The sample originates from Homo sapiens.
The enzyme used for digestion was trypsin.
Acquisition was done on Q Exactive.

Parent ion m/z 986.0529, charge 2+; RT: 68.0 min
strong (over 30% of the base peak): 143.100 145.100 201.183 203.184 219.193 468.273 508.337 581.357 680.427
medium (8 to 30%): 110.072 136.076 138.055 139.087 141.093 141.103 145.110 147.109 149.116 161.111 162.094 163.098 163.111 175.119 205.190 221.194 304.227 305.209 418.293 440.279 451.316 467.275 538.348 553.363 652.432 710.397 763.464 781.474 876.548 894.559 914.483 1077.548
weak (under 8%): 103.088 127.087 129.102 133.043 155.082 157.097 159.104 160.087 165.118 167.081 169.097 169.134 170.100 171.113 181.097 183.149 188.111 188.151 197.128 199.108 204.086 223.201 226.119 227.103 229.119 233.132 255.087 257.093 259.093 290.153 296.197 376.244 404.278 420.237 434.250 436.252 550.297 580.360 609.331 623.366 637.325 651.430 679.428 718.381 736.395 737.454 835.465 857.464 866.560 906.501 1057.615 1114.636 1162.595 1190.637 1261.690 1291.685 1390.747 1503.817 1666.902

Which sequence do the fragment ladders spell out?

From precursor m/z 986.0529 and charge 2+, the neutral mass comes to 1970.091 Da.

y ladder (C-terminus first), start = water + proton (19.018):
y1 451.316: +432.298 = K(+304.21)
y2 508.337: +57.021 = G
y3 623.366: +115.029 = D
y4 710.397: +87.031 = S
y5 857.464: +147.067 = F
y6 914.483: +57.019 = G
y7 1077.548: +163.065 = Y
y8 1190.637: +113.089 = L/I
y9 1291.685: +101.048 = T
y10 1390.747: +99.062 = V
y11 1503.817: +113.070 = L/I
MH+ exceeds the last y ion by 467.28, corresponding to Y with the terminal +304.21

The b ions, taken from the N-terminus, build up from a proton (1.007):
b1 468.273: +467.266 = Y with the terminal +304.21
b2 581.357: +113.084 = L/I
b3 680.427: +99.070 = V
b4 781.474: +101.047 = T
b5 894.559: +113.085 = L/I
b6 1057.615: +163.056 = Y
b7 1114.636: +57.021 = G

With a calculated mass of 1970.097 Da, (+304.21)-YLVTLYGFSDGK(+304.21) is the matched peptide. Telling L from I takes more than these masses.

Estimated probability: 0.99
Peaks accounted for: 468.273 = b1, 581.357 = b2, 508.337 = y2, 680.427 = b3, 440.279 = a1, 451.316 = y1, 763.464 = b4-H2O, 781.474 = b4, 553.363 = a2, 136.076 = Y immonium, 914.483 = y6, 1077.548 = y7, 894.559 = b5, 710.397 = y4, 652.432 = a3, 876.548 = b5-H2O, 1291.685 = y9, 857.464 = y5, 1057.615 = b6, 1114.636 = b7, 866.560 = a5, 623.366 = y3, 1503.817 = y11, 1390.747 = y10, 1190.637 = y8
Likely interfering peptide: (+304.21)-MNSVVALDLAISK(+304.21) (2+, m/z 985.08): 538.348 = y2, 550.297 = b2, 637.325 = b3, 651.430 = y3, 736.395 = b4, 835.465 = b5, 906.501 = b6